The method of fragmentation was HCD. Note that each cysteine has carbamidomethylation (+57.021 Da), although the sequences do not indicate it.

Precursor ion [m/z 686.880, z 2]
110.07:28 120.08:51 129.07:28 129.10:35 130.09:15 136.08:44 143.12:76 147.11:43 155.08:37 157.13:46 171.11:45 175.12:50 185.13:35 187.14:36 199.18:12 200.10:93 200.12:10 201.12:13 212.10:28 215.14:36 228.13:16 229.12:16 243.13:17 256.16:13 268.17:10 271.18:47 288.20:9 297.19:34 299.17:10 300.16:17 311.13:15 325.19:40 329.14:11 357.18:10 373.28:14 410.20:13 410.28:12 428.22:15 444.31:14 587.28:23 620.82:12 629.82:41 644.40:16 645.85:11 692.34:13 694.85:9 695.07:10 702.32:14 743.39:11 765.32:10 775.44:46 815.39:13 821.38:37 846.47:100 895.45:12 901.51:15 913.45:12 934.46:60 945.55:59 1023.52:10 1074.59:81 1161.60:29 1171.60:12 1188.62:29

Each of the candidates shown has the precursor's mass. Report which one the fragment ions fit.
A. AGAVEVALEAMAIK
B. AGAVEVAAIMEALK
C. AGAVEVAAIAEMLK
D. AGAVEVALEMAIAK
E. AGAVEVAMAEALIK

Select E (AGAVEVAMAEALIK).

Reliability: 99%
Ions assigned:
mz,ion
846.47,y8
200.10,b3
1074.59,y10
945.55,y9
271.18,a4
775.44,y7
147.11,y1
129.10,y1-H2O
129.07,b2
300.16,internal AVE
228.13,internal GAV
644.40,y6
428.22,b5
130.09,y1-NH3
373.28,y3
444.31,y4
410.20,b5-H2O
299.17,b4
357.18,internal GAVE